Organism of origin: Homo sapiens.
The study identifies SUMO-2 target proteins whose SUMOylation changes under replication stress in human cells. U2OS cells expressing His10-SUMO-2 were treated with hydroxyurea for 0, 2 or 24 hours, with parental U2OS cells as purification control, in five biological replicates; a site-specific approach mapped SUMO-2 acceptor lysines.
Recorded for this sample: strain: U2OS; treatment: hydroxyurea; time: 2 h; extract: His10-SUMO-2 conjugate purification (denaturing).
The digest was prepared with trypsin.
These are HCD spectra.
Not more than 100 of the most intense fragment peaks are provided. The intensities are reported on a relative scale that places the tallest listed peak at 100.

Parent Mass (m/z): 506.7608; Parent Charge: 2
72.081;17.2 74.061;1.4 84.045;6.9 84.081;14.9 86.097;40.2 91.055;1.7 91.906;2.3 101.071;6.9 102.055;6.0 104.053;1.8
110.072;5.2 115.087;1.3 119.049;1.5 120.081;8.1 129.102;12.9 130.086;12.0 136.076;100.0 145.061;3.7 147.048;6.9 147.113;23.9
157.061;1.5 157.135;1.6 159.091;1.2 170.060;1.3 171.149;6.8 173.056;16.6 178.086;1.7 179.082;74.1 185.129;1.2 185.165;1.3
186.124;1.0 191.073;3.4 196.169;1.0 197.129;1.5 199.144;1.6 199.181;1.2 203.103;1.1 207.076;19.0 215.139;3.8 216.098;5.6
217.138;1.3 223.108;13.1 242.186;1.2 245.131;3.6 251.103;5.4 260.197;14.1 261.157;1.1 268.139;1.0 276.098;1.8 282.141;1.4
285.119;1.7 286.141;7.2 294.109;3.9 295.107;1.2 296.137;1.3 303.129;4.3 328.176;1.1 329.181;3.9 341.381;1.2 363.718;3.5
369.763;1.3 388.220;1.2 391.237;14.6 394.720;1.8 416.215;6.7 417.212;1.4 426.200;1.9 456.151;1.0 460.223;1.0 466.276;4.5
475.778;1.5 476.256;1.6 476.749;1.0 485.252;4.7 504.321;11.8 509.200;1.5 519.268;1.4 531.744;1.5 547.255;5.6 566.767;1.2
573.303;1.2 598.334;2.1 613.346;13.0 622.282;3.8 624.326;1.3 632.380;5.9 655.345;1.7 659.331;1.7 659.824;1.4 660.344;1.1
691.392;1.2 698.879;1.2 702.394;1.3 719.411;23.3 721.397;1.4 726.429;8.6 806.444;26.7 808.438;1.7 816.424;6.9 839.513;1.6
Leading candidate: (carb)-YSSQIMLK (99%)
Mods: carbamylation on the N-terminus; Molecular formula: C44H73N11O14S; Theoretical neutral mass: 1011.5059 Da; Mass error: +1.1 ppm; Explained intensity: 67%; Protein match: Zinc finger protein 800 (ZNF800, Q2TB10); Location: 368-375; Species: Homo sapiens
Fragment annotation: 147.113 -> y1+; 260.197 -> y2+; 391.237 -> y3+; 504.321 -> y4+; 632.380 -> y5+; 719.411 -> y6+; 806.444 -> y7+; 207.076 -> b1+; 294.109 -> b2+; 509.200 -> b4+; 622.282 -> b5+; 129.102 -> y1-H2O+; 130.086 -> y1-NH3+; 242.186 -> y2-H2O+; 394.720 -> y7-H2O++; 276.098 -> b2-H2O+; 179.082 -> a1+; 216.098 -> internal SQ; 217.138 -> internal IM-CO; 245.131 -> internal IM; 285.119 -> internal SSQ-H2O; 303.129 -> internal SSQ; 329.181 -> internal SQI; 416.215 -> internal SSQI; 460.223 -> internal SQIM; 84.045 -> imm(Q-NH3); 84.081 -> imm(K-NH3); 86.097 -> imm(L/I); 101.071 -> imm(Q); 104.053 -> imm(M); 136.076 -> imm(Y)